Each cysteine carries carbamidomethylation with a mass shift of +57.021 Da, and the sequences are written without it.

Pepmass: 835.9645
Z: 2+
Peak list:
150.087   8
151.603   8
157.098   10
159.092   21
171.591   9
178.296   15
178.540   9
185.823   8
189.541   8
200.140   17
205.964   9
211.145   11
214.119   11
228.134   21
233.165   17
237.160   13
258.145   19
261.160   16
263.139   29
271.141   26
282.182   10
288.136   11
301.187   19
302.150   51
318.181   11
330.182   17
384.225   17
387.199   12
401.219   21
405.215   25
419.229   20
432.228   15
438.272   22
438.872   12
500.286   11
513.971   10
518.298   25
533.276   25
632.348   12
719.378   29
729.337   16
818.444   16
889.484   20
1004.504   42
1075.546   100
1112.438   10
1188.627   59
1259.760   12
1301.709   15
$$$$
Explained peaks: {"y3 +GPK": 301.187, "y4 +M": 432.228, "y5 +T": 533.276, "y6 +V": 632.348, "y7 +S": 719.378, "y8 +V": 818.444, "y9 +A": 889.484, "y10 +D": 1004.504, "y11 +A": 1075.546, "y12 +L": 1188.627, "y13 +L": 1301.709, "b2 +VG": 157.098, "internal NL-28": 200.140, "internal VN": 214.119, "internal NL": 228.134, "internal AVS": 258.145, "internal GVN": 271.141, "internal GVNL": 384.225}
Top hit: VGVNLLADAVSVTMGPK (confidence 99%)
PTMs: none; Elemental formula: C73H127N19O23S; Precursor mass error: +4.3 ppm; Share of listed intensity explained: 50%; Bonds covered: 12 of 16; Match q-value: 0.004; Measured neutral mass: 1669.914 Da; Cleavage: one end was not made by the enzyme; Order not shown by the fragments: V1-G2, V3-N4, G15-K17

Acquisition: Biological source: Caenorhabditis elegans. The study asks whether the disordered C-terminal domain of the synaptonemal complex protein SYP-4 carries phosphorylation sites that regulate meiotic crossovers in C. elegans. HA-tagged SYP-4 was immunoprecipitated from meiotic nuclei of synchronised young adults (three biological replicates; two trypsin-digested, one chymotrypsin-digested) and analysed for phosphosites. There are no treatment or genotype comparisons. Meiotic nuclei isolated from young adults; anti-HA immunoprecipitation of SYP-4::HA, SDS-PAGE, in-gel trypsin or chymotrypsin digestion; nanoLC C18 (HSS T3) coupled to Orbitrap Fusion Lumos, positive mode, data-dependent MS/MS; Mascot search with phospho (STY). Experimental condition: strain: syp-4::ha(ie29); gfp::cosa-1(meIs8); genotype: HA-tagged SYP-4, GFP-tagged COSA-1; material: meiotic nuclei from germline; time: young adult (48 hours after L1); medium: peptone-enriched nematode growth medium with E. coli OP50; treatment: bait: anti-HA antibody (SYP-4::HA); extract: anti-HA immunoprecipitation, in-gel digestion. Cleaved with chymotrypsin.